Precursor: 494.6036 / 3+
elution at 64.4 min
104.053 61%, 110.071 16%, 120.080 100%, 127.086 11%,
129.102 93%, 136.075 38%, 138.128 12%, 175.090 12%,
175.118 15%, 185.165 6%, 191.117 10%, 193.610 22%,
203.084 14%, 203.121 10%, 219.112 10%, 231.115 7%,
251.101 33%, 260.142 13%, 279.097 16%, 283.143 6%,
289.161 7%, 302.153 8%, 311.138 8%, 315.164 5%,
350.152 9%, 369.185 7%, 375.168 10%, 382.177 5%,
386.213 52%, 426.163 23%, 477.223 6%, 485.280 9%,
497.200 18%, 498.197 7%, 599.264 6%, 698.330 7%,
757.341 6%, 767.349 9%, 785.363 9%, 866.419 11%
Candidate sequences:
1. FGWHAVSVIVPGGR [almost certain]
Modifications: none
Elemental formula: C70H104N20O16
Theoretical neutral mass: 1480.7939 Da
Explained intensity: 37%
Backbone bonds with an ion: 7 of 13
From protein: IrrE N-terminal-like domain-containing protein (NITMOv2_2936, A0A0K2GEG0)
Position in protein: 67-80
Taxon: Nitrospira moscoviensis
Neutral mass: 1480.789 Da
Assignments: 110.071 (immonium H), 120.080 (immonium F), 175.118 (y1), 193.610 (y4^2), 289.161 (y3), 369.185 (y4-17), 386.213 (y4), 485.280 (y5), 599.264 (b5), 698.330 (b6), 767.349 (b7-18), 785.363 (b7), 866.419 (b8-18)

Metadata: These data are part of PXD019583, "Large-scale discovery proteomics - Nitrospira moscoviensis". The sample is from Nitrospira moscoviensis. The sample: run type: fraction series; strain: M-1; genome: NZ_CP011801.1; material: cells; medium: NOB mineral salts medium with nitrite; setting: membrane bioreactor, steady state; extract: soluble protein fraction, high pH reversed-phase fractionated; fraction: high pH fraction 8. Enzyme used for proteolysis: trypsin. The spectra were recorded on Q Exactive.